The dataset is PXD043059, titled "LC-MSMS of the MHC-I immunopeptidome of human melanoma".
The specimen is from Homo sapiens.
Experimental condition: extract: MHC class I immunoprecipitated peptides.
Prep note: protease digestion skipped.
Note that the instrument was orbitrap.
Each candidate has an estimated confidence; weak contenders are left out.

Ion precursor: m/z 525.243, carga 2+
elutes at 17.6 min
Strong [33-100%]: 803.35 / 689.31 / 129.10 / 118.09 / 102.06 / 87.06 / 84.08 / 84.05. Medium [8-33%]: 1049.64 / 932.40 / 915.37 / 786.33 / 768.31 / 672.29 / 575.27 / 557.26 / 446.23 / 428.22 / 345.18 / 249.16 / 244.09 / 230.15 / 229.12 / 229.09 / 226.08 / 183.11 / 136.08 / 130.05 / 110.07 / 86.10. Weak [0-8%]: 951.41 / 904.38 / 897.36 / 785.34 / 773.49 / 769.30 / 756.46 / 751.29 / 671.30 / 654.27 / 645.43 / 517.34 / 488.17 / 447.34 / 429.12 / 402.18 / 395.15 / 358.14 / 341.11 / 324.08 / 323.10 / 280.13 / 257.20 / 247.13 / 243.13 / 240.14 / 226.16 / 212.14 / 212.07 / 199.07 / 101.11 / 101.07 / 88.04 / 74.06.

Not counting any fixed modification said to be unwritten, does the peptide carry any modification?
No.

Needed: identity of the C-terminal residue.
Valine, V.

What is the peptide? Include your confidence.
  KTDTENNEV | very strong

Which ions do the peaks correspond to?
74.06,T immonium
84.05,E-H2O immonium
84.08,K-NH3 immonium
87.06,N immonium
88.04,D immonium
101.11,a1
102.06,E immonium
118.09,y1
212.14,b2-H2O
229.12,y2-H2O
230.15,b2
247.13,y2
345.18,b3
358.14,int. ENN
402.18,b7 2+
428.22,b4-H2O
446.23,b4
557.26,b5-H2O
575.27,b5
671.30,b6-H2O
672.29,b6-NH3
689.31,b6
785.34,b7-H2O
786.33,b7-NH3
803.35,b7
915.37,b8-NH3
932.40,b8

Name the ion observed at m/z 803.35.
The peak at m/z 803.35 is the ion b7, which here means the first 7 residues (KTDTENN), charge 1+.

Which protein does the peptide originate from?
E3 SUMO-protein ligase KIAA1586 (KIAA1586, Q9HCI6), residues 85 to 93.

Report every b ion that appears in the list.
b2, b3, b4, b5, b6, b7 and b8.

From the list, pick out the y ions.
y1 and y2.